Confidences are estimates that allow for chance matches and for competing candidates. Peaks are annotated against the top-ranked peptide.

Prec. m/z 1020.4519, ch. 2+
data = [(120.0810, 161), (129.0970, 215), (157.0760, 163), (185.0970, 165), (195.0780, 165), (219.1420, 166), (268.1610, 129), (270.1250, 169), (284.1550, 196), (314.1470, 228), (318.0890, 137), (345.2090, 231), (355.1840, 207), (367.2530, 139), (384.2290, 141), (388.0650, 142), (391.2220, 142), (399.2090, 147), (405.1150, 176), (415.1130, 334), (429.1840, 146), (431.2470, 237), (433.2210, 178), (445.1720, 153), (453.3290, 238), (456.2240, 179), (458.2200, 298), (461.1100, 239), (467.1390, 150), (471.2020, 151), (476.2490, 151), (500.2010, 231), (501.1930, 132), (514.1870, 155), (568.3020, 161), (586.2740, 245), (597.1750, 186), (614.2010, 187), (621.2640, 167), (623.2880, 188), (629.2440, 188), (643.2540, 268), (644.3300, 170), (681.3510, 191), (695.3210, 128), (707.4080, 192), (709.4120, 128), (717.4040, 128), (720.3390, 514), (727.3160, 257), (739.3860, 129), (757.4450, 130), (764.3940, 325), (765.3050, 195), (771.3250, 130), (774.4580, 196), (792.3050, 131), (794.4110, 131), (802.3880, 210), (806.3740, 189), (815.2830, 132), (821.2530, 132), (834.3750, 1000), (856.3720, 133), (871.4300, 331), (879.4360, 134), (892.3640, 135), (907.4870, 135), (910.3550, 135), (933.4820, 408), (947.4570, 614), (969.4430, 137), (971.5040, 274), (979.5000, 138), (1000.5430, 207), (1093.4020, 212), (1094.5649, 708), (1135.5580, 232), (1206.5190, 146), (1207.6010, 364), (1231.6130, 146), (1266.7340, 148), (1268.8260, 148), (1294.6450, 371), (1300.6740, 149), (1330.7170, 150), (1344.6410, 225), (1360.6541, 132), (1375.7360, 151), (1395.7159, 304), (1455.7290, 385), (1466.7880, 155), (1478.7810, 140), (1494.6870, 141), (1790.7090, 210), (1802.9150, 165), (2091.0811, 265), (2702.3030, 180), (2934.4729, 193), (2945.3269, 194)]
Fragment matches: 621.2640 y5, 720.3390 y6 +V, 834.3750 y7 +N, 947.4570 y8 +I, 1094.5649 y9 +F, 1207.6010 y10 +L, 1294.6450 y11 +S, 1395.7159 y12 +T, 318.0890 b3 +DDS, 1093.4020 b10, 1206.5190 b11 +I, 415.1130 b4-H2O, 815.2830 b8-H2O, 120.0810 imm(F)
Best candidate: DDSDPDTSLFINVCRDID
Confidence in the match: near certain, 99%
Calculated monoisotopic mass: 2038.8790 Da
Bond coverage: 9 of 17
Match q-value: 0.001
Organism: Homo sapiens
Observed mass: 2038.889 Da
Order taken from the database: D1-S3, D4-D6, C14-D18

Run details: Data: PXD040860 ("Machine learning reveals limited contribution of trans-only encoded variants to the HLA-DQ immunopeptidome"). The specimen is from Homo sapiens. HLA-DQ affinity purification with SPVL3 antibody from cell pellets, acid elution, offline C18 RP-HPLC fractionation at pH 2 (2-min fractions), with iRT peptides added; nanoLC C18 gradient, TripleTOF 5600, positive mode IDA with CID. Sample conditions: run type: fraction series; strain: IHW09052; material: HLA-homozygous B lymphoblastoid cells; medium: RPMI with 15% fetal bovine serum and sodium pyruvate; extract: HLA-DQ-bound peptides (SPVL3 antibody affinity eluate); fraction: RP-HPLC fraction 26. Enzyme field: none; sample not digested. Note that the instrument was TripleTOF 5600.